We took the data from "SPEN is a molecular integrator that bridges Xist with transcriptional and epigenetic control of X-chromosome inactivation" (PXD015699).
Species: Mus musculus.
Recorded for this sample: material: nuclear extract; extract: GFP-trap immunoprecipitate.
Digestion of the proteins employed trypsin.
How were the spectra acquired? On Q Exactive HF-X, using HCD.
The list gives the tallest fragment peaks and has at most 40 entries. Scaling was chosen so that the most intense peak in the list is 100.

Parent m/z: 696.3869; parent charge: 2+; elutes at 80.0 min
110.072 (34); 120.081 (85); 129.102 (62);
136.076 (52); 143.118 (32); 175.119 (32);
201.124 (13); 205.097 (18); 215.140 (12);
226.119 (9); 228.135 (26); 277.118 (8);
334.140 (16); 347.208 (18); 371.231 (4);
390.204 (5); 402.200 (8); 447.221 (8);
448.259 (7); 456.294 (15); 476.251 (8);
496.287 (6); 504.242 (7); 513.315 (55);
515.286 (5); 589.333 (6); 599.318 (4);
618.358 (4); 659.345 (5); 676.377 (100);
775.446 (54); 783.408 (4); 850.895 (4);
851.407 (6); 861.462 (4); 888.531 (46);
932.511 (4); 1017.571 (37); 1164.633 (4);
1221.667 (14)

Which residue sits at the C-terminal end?
Arginine, symbol R.

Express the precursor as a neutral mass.
(m/z − 1.00728) × 2 = 1390.759 Da.

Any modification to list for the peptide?
No, none.

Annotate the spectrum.
175.119 is y1 +R; 456.294 is y4 +PAI; 513.315 is y5 +G; 676.377 is y6 +Y; 775.446 is y7 +V; 888.531 is y8 +L; 1017.571 is y9 +E; 1164.633 is y10 +F; 1221.667 is y11 +G; 228.135 is b3 +GLG; 504.242 is b5 +FE; 496.287 is y5-NH3; 599.318 is b6-H2O; 143.118 is a2; 476.251 is a5; 205.097 is internal GF; 226.119 is internal GPA; 277.118 is internal FE; 334.140 is internal GFE; 390.204 is internal FEL; 447.221 is internal LGFE; 120.081 is immonium F; 136.076 is immonium Y

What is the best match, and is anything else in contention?
1. GLGFELVYGPAIR (confidence 0.99)

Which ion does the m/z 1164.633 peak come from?
For m/z 1164.633, the assignment is y10: the last 10 residues (FELVYGPAIR), charge 1+.

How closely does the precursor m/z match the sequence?
Using the theoretical m/z of 696.3877, one obtains an error of -1.2 ppm.

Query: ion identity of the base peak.
m/z 676.377 is labelled y6, which refers to the last 6 residues (YGPAIR), charge 1+.